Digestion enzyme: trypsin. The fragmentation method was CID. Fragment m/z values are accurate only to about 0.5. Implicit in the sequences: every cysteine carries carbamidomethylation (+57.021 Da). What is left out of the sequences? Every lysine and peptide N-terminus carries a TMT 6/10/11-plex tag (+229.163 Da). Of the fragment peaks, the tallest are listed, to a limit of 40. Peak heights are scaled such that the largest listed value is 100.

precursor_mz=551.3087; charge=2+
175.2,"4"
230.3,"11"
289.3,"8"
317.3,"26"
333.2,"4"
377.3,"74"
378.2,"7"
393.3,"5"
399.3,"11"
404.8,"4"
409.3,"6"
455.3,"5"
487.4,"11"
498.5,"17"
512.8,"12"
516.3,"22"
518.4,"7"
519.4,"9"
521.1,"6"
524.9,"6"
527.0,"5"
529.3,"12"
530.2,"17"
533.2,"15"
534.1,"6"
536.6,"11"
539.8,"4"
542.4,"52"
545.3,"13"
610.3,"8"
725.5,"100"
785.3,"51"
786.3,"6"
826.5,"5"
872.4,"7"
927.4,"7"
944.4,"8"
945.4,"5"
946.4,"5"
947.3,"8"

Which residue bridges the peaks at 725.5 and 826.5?
The spacing of 101.0 matches threonine (T), whose residue mass is 101.0.

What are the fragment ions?
175.2 → y1
289.3 → a1
317.3 → b1
377.3 → y3
378.2 → y3 isotope
393.3 → y7++
542.4 → parent-H2O++
610.3 → b4
725.5 → b5
785.3 → y7
786.3 → y7 isotope
826.5 → b6
927.4 → b7

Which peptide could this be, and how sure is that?
SPPVDTTR, probability 95%

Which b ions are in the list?
b1, b4, b5, b6 and b7.

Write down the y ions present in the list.
y1, y3 and y7.

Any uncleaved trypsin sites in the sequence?
Count: 0.